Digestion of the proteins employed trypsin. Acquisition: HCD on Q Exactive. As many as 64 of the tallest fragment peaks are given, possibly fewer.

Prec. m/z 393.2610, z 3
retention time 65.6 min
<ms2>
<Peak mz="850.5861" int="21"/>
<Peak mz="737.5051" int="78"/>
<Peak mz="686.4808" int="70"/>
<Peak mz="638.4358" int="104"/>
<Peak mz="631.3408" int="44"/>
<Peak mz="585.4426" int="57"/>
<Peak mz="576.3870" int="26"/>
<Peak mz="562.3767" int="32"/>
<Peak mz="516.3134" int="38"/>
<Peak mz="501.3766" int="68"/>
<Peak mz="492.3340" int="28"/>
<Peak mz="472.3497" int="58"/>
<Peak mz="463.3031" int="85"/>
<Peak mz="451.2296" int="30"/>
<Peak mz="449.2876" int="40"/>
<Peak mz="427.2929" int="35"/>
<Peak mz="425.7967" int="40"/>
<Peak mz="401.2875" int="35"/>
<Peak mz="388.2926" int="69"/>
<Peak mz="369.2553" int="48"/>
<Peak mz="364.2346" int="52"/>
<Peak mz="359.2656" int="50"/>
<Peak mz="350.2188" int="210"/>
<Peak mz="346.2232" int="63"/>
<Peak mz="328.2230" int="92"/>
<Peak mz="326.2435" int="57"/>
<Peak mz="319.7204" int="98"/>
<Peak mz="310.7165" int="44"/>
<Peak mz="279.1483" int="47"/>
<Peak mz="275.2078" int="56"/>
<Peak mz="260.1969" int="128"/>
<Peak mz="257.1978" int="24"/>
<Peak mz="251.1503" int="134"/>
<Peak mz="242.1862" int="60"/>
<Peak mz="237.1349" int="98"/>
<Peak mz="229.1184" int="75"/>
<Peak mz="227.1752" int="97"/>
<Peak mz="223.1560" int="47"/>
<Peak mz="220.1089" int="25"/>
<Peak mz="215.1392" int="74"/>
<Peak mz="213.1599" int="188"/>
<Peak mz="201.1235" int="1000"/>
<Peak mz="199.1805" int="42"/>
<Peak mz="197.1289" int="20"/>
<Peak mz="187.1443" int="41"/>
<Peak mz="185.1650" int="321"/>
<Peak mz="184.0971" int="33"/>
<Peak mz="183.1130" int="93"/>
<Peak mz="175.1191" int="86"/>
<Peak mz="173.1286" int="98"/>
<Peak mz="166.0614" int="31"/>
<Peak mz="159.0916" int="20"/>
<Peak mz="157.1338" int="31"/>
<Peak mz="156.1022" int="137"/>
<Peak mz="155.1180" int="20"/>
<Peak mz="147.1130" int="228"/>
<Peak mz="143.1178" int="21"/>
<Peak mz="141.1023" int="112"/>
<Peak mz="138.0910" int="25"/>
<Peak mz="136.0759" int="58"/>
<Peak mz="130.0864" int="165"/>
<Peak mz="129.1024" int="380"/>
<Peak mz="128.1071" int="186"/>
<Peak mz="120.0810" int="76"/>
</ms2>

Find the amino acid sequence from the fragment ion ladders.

Precursor m/z 393.2610, charge 3+, neutral mass 1176.761 Da.

We read the y series from the C-terminus, starting from water plus a proton (19.018):
y1 147.1130: +128.0952 = K
y2 275.2078: +128.0948 = K
y3 388.2926: +113.0848 = L/I
y4 501.3766: +113.0840 = L/I
y5 638.4358: +137.0592 = H
y6 737.5051: +99.0693 = V
y7 850.5861: +113.0810 = L/I
The last y ion falls 327.18 short of MH+, which corresponds to a gap, left open

Combined: <gap 327.18>LVHLLKK. These steps give only the mass of each gap. I and L are not distinguished.

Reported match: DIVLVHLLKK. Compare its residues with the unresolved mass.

DIV weighs 327.179, for the gap of 327.18.
The whole peptide comes to 1176.759 Da, against 1176.761 measured.

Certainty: confident, 99%
Assignments: 147.11 y1, 275.21 y2, 388.29 y3, 501.38 y4, 638.44 y5, 319.72 y5^2+, 737.51 y6, 369.26 y6^2+, 850.59 y7, 425.80 y7^2+, 229.12 b2, 129.10 y1-H2O, 130.09 y1-NH3, 257.20 y2-H2O, 201.12 a2, 326.24 IVL internal, 350.22 LVH internal, 364.23 HLL internal, 449.29 VLVH internal, 463.30 LVHL internal